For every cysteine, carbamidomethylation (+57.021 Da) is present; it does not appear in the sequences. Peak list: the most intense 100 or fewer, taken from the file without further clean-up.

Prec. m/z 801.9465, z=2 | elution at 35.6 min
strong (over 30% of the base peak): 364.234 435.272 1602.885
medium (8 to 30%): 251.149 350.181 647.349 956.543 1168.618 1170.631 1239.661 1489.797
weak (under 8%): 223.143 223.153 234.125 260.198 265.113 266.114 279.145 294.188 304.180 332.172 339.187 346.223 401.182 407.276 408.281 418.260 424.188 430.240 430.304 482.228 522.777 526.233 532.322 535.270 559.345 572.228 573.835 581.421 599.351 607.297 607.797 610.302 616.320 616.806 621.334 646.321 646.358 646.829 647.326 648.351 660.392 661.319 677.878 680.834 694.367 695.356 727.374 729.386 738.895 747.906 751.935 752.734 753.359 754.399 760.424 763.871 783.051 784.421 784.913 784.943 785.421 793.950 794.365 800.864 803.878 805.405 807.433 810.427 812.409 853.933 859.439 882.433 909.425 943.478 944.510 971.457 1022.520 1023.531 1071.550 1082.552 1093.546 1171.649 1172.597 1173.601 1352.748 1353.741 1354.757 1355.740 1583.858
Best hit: LHLAPDPAQTEGLLK
ID confidence: almost certain
Chemical formula: C72H119N19O22
Calculated monoisotopic mass: 1601.8777 Da
Mass error: +0.5 ppm
Bond coverage: 11 of 14
Protein's organism: Caulobacter vibrioides
Stretches of unproven order: A8-Q9, G12-L13, L14-K15
Ions assigned: 260.198 y2 | 430.304 y4 | 559.345 y5 | 660.392 y6 | 430.240 y8²⁺ | 956.543 y9 | 1168.618 y11 | 1239.661 y12 | 1352.748 y13 | 1489.797 y14 | 251.149 b2 | 364.234 b3 | 435.272 b4 | 532.322 b5 | 647.349 b6 | 522.777 b10²⁺ | 346.223 b3-H2O | 607.297 b12-NH3²⁺ | 223.153 a2 | 407.276 a4 | 1602.885 precursor | 607.797 b12-NH3²⁺+i | 648.351 b6+i | 1353.741 y13+i

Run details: organism=Caulobacter vibrioides NA1000. Experimental condition: strain: NA1000; material: whole cells. The proteins had been digested by trypsin. The instrument used was timsTOF Pro.